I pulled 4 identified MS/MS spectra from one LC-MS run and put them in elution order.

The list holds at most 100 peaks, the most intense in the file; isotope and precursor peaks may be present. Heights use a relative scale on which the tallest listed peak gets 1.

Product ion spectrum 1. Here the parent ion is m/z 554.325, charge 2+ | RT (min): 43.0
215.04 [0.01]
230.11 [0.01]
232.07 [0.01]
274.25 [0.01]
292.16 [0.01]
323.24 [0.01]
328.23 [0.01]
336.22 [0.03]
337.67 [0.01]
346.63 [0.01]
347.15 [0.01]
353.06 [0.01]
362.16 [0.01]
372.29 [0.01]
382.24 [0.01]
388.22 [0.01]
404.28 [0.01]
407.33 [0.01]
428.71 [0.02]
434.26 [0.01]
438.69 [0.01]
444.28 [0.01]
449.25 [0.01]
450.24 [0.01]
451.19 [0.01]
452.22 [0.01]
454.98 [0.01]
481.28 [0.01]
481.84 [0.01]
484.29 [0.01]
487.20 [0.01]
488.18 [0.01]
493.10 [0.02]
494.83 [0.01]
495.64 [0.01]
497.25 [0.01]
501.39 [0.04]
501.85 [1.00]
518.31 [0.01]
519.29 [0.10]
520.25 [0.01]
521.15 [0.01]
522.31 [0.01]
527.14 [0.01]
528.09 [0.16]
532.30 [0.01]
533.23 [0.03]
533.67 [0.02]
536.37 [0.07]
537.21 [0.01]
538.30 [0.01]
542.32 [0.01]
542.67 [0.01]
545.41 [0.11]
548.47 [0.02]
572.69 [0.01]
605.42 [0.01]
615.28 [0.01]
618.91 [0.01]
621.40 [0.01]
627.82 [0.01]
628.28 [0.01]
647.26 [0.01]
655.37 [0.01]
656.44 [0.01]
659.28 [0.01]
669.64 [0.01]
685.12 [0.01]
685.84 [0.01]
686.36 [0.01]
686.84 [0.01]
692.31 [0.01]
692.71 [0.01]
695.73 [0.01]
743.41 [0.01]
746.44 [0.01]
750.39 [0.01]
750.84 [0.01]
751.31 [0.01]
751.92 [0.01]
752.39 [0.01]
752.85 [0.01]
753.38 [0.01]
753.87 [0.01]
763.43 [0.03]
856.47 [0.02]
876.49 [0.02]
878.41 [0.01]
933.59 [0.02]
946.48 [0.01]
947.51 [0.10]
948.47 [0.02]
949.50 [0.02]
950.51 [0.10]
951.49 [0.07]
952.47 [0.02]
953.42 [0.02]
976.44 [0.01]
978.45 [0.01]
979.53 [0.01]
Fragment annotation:
763.43: b6
545.41: precursor-H2O++
Putative peptide: (tmtpro)-GSATAALGR - fairly confident
Formula: C40[13C]7H83N13[15N]2O15
Protein match: Teichoic acid export ATP-binding protein TagH (KY5_3161, A0A291Q910)

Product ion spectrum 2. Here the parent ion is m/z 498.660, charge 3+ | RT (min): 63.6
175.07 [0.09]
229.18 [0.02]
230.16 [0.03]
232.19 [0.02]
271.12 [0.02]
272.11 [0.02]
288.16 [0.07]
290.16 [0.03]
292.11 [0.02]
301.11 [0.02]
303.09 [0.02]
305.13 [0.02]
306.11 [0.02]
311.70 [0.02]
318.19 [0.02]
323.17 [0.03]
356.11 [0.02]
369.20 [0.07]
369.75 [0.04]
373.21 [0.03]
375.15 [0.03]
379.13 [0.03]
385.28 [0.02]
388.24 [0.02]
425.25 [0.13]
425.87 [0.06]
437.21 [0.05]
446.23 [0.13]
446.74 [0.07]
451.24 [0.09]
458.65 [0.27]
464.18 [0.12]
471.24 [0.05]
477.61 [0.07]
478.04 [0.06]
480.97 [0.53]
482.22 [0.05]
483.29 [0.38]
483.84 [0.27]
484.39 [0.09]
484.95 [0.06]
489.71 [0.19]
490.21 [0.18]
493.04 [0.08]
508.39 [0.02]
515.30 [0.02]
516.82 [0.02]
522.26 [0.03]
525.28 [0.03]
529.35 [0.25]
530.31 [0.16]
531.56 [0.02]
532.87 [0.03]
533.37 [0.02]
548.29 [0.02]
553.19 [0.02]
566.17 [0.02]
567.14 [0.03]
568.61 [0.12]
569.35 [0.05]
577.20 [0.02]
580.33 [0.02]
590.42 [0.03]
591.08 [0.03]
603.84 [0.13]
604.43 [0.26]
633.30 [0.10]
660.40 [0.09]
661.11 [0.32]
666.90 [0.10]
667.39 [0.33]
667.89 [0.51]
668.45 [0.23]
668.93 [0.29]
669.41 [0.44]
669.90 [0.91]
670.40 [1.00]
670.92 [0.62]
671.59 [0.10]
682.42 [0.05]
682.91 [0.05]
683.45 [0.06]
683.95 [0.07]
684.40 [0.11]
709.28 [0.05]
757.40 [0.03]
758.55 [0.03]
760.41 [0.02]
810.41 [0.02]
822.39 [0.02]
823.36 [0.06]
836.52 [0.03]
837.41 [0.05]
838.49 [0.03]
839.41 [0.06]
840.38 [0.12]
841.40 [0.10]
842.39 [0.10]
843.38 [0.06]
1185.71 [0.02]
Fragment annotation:
175.07: y1
288.16: y2
529.35: y5
757.40: y7
483.29: b3++
532.87: b4++
568.61: b5++
603.84: b6++
660.40: b7++
Putative peptide: (tmtpro)-K(tmtpro)LDVAALR - fairly confident
Formula: C55[13C]14H122N14[15N]4O17
Protein match: 3-demethylubiquinone-9 3-methyltransferase (KY5_0286, A0A291Q1D8)

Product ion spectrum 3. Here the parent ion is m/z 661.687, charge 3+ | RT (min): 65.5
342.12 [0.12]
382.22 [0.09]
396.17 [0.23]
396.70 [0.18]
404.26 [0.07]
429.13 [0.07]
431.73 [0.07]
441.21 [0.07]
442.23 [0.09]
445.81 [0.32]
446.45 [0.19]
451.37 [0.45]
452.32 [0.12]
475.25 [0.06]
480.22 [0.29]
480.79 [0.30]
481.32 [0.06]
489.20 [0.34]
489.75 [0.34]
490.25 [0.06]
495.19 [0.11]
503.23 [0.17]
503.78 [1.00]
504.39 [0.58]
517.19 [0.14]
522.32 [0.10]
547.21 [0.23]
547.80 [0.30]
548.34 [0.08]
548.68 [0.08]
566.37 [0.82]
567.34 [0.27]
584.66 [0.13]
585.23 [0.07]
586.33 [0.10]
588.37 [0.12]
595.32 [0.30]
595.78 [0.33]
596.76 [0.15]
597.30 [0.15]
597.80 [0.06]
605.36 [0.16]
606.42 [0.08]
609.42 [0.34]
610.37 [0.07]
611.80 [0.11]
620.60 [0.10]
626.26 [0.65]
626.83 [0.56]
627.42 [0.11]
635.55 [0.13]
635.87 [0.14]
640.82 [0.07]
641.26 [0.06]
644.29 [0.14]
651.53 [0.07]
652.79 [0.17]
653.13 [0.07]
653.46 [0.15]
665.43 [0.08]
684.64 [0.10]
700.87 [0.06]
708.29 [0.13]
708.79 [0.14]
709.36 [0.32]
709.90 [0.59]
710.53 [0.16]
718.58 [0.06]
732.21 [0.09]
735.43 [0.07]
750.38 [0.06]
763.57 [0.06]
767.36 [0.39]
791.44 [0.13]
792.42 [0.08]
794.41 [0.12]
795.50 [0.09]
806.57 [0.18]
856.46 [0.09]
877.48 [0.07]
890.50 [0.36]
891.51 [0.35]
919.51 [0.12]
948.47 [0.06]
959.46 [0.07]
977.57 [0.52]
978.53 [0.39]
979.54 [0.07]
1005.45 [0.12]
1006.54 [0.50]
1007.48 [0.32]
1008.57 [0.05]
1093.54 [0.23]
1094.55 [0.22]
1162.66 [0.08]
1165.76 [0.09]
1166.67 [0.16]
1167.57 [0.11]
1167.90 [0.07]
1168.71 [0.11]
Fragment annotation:
451.37: y1
566.37: y2
665.43: y3
794.41: y4
1006.54: y6
503.78: y6++
1093.54: y7
547.21: y7++
597.30: y8++
442.23: b1
605.36: b2
791.44: b3
890.50: b4
445.81: b4++
977.57: b5
489.75: b5++
595.78: b7++
709.36: b9++
767.36: b10++
586.33: b7-H2O++
452.32: y1 isotope
567.34: y2 isotope
606.42: b2 isotope
792.42: b3 isotope
978.53: b5 isotope
1007.48: y6 isotope
Putative peptide: (tmtpro)-HYWVSPDEVDK(tmtpro) - confident
Formula: C79[13C]14H137N17[15N]4O26
Protein match: Small RNA 2'-O-methyltransferase (KY5_6115, A0A291QI62)

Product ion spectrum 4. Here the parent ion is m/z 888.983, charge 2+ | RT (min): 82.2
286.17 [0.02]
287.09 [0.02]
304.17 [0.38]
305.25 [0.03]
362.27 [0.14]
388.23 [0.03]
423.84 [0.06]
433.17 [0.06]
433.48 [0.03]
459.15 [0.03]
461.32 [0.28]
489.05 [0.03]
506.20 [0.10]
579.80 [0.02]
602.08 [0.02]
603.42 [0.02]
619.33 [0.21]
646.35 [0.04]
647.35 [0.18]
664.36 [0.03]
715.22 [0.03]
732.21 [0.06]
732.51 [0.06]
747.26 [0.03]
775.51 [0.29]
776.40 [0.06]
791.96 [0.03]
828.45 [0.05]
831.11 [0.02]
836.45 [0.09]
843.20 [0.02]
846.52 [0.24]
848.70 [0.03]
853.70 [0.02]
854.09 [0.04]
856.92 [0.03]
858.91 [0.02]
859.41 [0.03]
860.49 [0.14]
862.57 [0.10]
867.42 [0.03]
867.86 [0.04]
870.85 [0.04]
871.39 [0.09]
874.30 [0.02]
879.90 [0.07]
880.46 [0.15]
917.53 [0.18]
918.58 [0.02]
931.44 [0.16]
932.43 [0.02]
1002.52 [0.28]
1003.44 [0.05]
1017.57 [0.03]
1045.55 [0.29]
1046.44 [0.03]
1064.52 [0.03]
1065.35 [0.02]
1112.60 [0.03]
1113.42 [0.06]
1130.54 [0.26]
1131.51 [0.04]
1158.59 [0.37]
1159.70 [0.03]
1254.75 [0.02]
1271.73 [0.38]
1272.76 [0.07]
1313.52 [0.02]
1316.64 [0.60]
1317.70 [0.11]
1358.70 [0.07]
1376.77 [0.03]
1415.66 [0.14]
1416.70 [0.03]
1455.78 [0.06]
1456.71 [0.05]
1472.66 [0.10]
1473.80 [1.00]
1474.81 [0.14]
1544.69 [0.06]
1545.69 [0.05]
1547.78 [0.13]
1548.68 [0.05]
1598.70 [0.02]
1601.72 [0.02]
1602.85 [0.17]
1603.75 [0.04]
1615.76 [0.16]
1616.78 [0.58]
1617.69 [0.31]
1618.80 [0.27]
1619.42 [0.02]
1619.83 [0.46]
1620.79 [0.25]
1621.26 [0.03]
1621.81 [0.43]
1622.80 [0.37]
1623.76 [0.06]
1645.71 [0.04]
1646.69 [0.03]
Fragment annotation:
304.17: y2
506.20: y4
619.33: y5
732.51: y6
860.49: y7
931.44: y8
1002.52: y9
1130.54: y10
1316.64: y11
1415.66: y12
362.27: b1
461.32: b2
647.35: b3
775.51: b4
846.52: b5
917.53: b6
1045.55: b7
1158.59: b8
1271.73: b9
1358.70: b10
1473.80: b11
1602.85: b12
286.17: y2-H2O
1112.60: y10-H2O
828.45: b5-H2O
1254.75: b9-NH3
1455.78: b11-H2O
1017.57: a7
776.40: b4 isotope
918.58: b6 isotope
932.43: y8 isotope
1003.44: y9 isotope
1046.44: b7 isotope
1131.51: y10 isotope
1159.70: b8 isotope
1272.76: b9 isotope
1317.70: y11 isotope
1416.70: y12 isotope
1474.81: b11 isotope
1603.75: b12 isotope
Putative peptide: (tmtpro)-GVWQAAQIISDER - confident
Formula: C72[13C]7H126N20[15N]2O24
Protein match: Lipoprotein (KY5_3823, A0A291QAW0)

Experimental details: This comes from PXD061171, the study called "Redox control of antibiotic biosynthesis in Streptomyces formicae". Source species: Streptomyces formicae. Experimental condition: material: whole-cell biomass; medium: SFM agar; time: 5 days growth. Digested with trypsin. MS/MS on Orbitrap Eclipse, fragmentation by CID. Expect fragment mass errors of up to 0.5 m/z.